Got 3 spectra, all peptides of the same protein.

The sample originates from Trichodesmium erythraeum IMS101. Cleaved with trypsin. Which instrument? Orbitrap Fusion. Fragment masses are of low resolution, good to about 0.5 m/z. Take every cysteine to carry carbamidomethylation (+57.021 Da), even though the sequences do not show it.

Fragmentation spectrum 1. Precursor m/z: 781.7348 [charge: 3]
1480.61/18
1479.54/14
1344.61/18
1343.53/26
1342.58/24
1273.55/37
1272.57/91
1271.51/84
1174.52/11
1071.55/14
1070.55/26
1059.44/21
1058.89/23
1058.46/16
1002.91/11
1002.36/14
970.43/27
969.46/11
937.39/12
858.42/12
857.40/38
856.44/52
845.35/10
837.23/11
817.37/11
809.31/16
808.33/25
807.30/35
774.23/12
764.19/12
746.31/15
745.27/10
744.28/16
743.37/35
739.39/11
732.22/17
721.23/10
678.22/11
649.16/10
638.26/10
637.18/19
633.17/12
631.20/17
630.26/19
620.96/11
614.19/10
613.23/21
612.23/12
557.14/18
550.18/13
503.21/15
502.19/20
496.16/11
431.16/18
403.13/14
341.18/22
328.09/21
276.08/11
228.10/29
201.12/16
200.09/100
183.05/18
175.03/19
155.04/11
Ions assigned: y1 175.03, a2 200.09, b2 228.10, b3 341.18, y3 403.13, y4 550.18, y5 649.16, y7 807.30, y15²⁺ 837.23, y8 970.43, y18²⁺ 1002.36, y19²⁺ 1058.89, y10 1174.52, y11 1271.51, y12 1342.58, y13 1479.54
Proposed sequence: NILTEVGHHAPGFYSAVFLDR 0.99

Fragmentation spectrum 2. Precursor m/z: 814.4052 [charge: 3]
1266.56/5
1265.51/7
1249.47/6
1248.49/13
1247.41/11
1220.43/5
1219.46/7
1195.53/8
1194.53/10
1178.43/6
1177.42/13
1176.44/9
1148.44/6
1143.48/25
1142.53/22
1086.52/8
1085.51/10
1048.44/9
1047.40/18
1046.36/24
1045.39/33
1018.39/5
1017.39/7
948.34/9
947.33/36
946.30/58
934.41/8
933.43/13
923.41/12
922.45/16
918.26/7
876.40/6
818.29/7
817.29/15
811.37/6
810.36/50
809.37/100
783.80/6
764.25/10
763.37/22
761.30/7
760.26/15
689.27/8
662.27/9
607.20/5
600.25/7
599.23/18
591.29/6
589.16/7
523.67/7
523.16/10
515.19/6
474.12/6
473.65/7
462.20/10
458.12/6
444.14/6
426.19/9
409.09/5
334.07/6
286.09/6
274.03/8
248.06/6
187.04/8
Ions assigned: y2 248.06, b9²⁺ 409.09, b4-H2O 426.19, b4 444.14, y4 462.20, b10²⁺ 473.65, b5 515.19, b11²⁺ 523.16, y5 591.29, y6 662.27, b7 689.27, b8 760.26, b8+i 761.30, y7 763.37, y7+i 764.25, b16²⁺ 783.80, b9 817.29, b9+i 818.29, y8 876.40, y9 933.43, y9+i 934.41, b10 946.30, b10+i 947.33, a11 1017.39, b11 1045.39, b11+i 1046.36, y23²⁺ 1143.48, b12 1176.44, y11-NH3 1177.42, y11-NH3+i 1178.43, y11 1194.53, y11+i 1195.53, b13 1247.41, y12 1265.51, y12+i 1266.56
Proposed sequence: RGETASSAGEVMAFNGITAETLTK 0.99

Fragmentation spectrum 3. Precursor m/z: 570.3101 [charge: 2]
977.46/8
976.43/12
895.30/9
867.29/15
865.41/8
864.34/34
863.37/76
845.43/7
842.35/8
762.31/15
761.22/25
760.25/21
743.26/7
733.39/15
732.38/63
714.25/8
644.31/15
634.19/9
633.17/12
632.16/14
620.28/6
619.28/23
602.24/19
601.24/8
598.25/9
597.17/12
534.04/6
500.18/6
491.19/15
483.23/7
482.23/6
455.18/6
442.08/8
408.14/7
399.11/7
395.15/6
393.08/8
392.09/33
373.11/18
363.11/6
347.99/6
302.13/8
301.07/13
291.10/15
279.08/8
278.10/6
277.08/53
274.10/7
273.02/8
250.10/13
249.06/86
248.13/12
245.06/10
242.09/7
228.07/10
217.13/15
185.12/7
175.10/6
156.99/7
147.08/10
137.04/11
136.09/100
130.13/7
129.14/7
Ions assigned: y1-H2O 129.14, y1 147.08, y2-NH3 217.13, a2 249.06, y3-H2O 273.02, b2 277.08, y3 291.10, y4 392.09, y4+i 393.08, b3 408.14, y5 491.19, y6-H2O 601.24, y6-NH3 602.24, y6 619.28, y6+i 620.28, b5-NH3 632.16, y7 732.38, y7+i 733.39, y8-H2O 845.43, y8 863.37, y8+i 864.34, y9 or b9-NH3 976.43
Proposed sequence: YLMLQVTGSK 0.99

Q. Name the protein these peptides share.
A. Transketolase, central region (Tery_4645, Q10VV8).

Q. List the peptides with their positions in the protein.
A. YLMLQVTGSK (65-74), NILTEVGHHAPGFYSAVFLDR (99-119), RGETASSAGEVMAFNGITAETLTK (706-729).

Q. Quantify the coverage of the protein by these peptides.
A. Sequence coverage is 7% (55 of 736 residues).